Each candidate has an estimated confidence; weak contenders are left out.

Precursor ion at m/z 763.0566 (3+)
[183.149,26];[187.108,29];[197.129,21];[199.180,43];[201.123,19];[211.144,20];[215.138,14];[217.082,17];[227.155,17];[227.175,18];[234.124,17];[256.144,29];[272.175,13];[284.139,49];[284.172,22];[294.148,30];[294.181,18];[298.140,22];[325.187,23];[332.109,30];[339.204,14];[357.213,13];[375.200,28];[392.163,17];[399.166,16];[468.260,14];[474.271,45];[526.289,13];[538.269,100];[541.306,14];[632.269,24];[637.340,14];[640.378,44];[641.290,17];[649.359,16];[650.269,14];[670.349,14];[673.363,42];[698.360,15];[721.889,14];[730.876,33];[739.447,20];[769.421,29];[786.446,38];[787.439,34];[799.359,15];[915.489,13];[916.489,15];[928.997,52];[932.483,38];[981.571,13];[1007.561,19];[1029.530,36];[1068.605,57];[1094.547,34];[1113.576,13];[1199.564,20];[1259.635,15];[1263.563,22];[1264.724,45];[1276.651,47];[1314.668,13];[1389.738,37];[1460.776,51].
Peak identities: 284.172: y2, 541.306: y5, 670.349: y6, 769.421: y7, 932.483: y8, 1276.651: y11, 1389.738: y12, 1460.776: y13, 787.439: y14(2+), 928.997: y16(2+), 1094.547: y19(2+), 187.108: b2, 1259.635: y11-NH3, 721.889: y13-H2O(2+), 298.140: b3-H2O, 332.109: internal-SED, 399.166: internal-DPW, 468.260: internal-PWIA
Candidates, best first:
* VSEDPWIALSEKYVEGSLHK [0.99]
Elemental formula: C104H159N25O33 | Calculated mass: 2286.1532 Da | Error: -2.3 ppm | Protein: 30S ribosomal protein S1 (rpsA, Q8KFN4) | Position in protein: 340-359 | Neutral mass: 2286.148 Da | Order not fixed by the main ion series: E3-D4, P5-W6, S10-K12, G16-L18, H19-K20
Apparently also in the isolation window: NFPVSELVPLASPR, charge 2, m/z 763.42; its peaks: 640.378: y6, 739.447: y7, 981.571: y9, 1068.605: y10, 1264.724: y12

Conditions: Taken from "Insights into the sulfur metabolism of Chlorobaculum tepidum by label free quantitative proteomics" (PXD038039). The sample was taken from Chlorobaculum tepidum TLS. Sample conditions: material: whole cell lysate; time: 40 hours post incubation. enzyme=trypsin. Fragmentation technique: HCD.